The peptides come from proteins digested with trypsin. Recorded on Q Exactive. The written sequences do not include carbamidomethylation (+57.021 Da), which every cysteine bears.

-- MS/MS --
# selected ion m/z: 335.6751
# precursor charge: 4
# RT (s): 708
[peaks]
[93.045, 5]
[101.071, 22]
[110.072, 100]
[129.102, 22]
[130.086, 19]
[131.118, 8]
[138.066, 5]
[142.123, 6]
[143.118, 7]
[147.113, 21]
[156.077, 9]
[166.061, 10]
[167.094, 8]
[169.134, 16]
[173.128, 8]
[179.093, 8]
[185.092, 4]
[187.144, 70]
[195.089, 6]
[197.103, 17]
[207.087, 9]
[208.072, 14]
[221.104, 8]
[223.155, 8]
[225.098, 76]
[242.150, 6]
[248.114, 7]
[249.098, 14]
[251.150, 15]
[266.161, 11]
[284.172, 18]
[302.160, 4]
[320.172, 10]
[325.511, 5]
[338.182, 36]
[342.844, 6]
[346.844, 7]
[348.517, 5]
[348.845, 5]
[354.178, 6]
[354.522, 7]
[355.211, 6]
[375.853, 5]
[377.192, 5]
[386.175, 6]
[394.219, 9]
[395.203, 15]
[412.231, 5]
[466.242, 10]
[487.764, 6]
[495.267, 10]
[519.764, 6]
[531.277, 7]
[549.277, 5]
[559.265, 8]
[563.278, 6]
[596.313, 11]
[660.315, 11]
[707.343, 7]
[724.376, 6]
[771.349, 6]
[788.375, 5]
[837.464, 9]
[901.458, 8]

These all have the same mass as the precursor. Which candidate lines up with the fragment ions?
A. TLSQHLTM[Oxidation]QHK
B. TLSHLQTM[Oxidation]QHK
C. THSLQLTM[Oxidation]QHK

Option B. b and y ions with a match: 9 for A, 11 for B and 6 for C.

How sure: confident, 99%
Annotation: {"imm H": 110.072, "a2": 187.144, "int. LSH": 338.182, "y1-H2O": 129.102, "imm Q": 101.071, "y1": 147.113, "y1-NH3": 130.086, "y2": 284.172, "y3-NH3": 395.203, "y5-CH4SO": 596.313, "y5": 660.315, "y2-H2O": 266.161, "int. LSH-H2O": 320.172, "y4-CH4SO": 495.267, "int. SHLQ": 466.242, "y7-CH4SO": 837.464, "y3-H2O": 394.219, "y4": 559.265, "y7": 901.458, "y8(3+)": 346.844, "y9-CH4SO(2+)": 531.277, "y6-NH3(2+)": 386.175, "y8(2+)": 519.764, "y9(2+)": 563.278, "y6-NH3": 771.349, "y6-CH4SO": 724.376, "y8-CH4SO(2+)": 487.764, "y6": 788.375, "y9(3+)": 375.853, "y3": 412.231}